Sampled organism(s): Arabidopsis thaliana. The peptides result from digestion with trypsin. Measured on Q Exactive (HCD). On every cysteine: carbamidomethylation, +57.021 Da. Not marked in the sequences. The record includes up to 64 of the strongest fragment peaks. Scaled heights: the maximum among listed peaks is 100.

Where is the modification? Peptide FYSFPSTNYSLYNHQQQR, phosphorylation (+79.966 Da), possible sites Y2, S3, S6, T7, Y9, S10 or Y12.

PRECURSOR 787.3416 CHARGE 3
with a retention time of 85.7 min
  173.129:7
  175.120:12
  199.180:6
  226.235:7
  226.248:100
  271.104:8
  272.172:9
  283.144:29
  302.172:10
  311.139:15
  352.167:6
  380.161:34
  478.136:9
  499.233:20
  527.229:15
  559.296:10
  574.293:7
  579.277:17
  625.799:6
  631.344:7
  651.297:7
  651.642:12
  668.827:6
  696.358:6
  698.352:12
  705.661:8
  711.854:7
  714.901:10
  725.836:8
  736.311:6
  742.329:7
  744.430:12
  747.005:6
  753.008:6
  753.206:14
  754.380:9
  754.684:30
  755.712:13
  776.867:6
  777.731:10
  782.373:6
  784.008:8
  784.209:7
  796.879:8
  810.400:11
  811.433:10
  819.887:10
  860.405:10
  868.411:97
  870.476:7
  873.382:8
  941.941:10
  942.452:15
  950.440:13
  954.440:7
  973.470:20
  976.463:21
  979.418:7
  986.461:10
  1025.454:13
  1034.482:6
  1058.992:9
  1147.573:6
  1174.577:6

The site is S3: FYS[+79.9663]FPSTNYSLYNHQQQR. Ion evidence (b2 at 311.139 and y16(2+) at 1025.454) fits S3, not Y2. Checked against y13(2+) at 819.887, y14(2+) at 868.411 and y15(2+) at 941.941: S3 fits, no fit for S6. S3 fits y13(2+) at 819.887, y14(2+) at 868.411 and y15(2+) at 941.941; the alternative, T7, fails to.

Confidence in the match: confident
Labelled peaks: 175.120 y1, 283.144 a2, 311.139 b2, 380.161 b3-98, 478.136 b3, 527.229 b4-98, 559.296 y4, 668.827 y10(2+), 696.358 y5, 725.836 y11(2+), 754.684 p-98(3+), 810.400 y6, 819.887 y13(2+), 868.411 y14(2+), 941.941 y15(2+), 973.470 y7, 976.463 y16-98(2+), 1025.454 y16(2+)